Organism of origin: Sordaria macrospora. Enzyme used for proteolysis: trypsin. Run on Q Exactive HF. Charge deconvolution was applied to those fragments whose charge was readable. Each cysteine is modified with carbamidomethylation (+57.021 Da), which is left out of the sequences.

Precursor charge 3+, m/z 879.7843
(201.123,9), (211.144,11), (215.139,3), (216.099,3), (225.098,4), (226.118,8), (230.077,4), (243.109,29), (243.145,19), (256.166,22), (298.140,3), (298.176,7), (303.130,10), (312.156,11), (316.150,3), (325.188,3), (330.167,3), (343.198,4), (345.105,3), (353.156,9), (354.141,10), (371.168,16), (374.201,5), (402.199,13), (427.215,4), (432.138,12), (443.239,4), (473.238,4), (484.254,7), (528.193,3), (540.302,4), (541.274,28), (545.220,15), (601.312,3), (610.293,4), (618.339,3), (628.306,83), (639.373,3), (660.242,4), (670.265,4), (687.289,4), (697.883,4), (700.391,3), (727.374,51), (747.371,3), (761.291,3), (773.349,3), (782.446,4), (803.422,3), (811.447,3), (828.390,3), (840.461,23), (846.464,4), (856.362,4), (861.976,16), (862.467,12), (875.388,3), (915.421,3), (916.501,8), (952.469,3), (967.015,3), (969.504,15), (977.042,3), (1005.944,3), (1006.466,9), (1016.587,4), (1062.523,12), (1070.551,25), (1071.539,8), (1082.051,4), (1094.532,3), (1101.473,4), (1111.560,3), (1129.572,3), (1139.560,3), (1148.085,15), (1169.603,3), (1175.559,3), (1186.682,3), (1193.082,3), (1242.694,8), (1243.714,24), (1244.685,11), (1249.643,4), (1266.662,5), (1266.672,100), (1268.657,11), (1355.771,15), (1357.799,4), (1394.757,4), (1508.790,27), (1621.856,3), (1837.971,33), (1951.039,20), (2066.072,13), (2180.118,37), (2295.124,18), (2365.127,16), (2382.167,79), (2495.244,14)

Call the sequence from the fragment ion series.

A precursor at m/z 879.7843 with charge 3+ means a neutral mass of 2636.331 Da.

y series | from C-terminus | start H2O + H+ (19.018):
y2 243.109: +224.091 = a gap that may be H + S (this step gives no order)
y3 371.168: +128.059 = Q
y4 484.254: +113.086 = L/I
y5 541.274: +57.020 = G
y6 628.306: +87.032 = S
y7 727.374: +99.068 = V
y8 840.461: +113.087 = L/I
y9 969.504: +129.043 = E
y10 1070.551: +101.047 = T
y11 1169.603: +99.052 = V
y12 1266.672: +97.069 = P
y13 1394.757: +128.085 = K
y14 1508.790: +114.033 = N
y 1951.039: +442.249 = residues left unassigned
y 2066.072: +115.033 = D
y 2180.118: +114.046 = N
y 2382.167: +202.049 = a gap that may be D + S (this step gives no order)
y 2495.244: +113.077 = L/I
From the last y ion to the intact peptide (MH+): 142.09 = residues left unassigned

The b-ion series, read from the N-terminus, with a start of 1.007 (one proton):
b 256.166: +255.159 = a gap that may be R + V (this step gives no order)
b 343.198: +87.032 = S
b 687.289: +344.091 = residues left unassigned

Across the two ladders, b 343.198 to the complement of y 2180.118: 115.03 = D

What the steps support is [142.09]LSDND[442.249]NKPVTELVSGLQ[224.091]; they leave the rest open. I and L are not distinguished.

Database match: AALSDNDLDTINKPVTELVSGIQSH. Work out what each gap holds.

The gap of 142.09 is AA, calculated 142.074.
The gap of 442.249 is LDTI, calculated 442.243.
The gap of 224.091 is SH, calculated 224.091.
Calculated mass 2636.329 Da; observed 2636.331 Da.

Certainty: high
Matched peaks: int. LS 201.123, int. TI 215.139, int. QS 216.099, y(2)-H2O 225.098, int. DN 230.077, y(2) 243.109, int. NK 243.145, b(3) 256.166, int. LSD-H2O 298.140, int. PVT 298.176, int. LDT-H2O 312.156, int. LSD 316.150, b(4)-H2O 325.188, int. LDT 330.167, b(4) 343.198, int. DND 345.105, y(3)-H2O 353.156, y(3)-NH3 354.141, y(3) 371.168, int. SDND 432.138, y(4) 484.254, int. PVTEL 540.302, y(5) 541.274, y(6)-H2O 610.293, y(6) 628.306, int. PVTELV 639.373, b(7)-NH3 670.265, b(7) 687.289, y(13)++ 697.883, y(7) 727.374, y(15)++ 811.447, y(8) 840.461, y(16)++ 861.976, b(9) 915.421, y(9)-NH3 952.469, y(18)-H2O++ 967.015, y(9) 969.504, y(10) 1070.551, y(20)-NH3++ 1082.051, y(21)-NH3++ 1139.560, y(21)++ 1148.085, y(11) 1169.603, y(12)-NH3 1249.643, y(12) 1266.672, y(13) 1394.757, y(14) 1508.790, y(17) 1837.971, y(18) 1951.039, y(19) 2066.072, y(20) 2180.118, y(21) 2295.124, y(22)-NH3 2365.127, y(22) 2382.167, y(23) 2495.244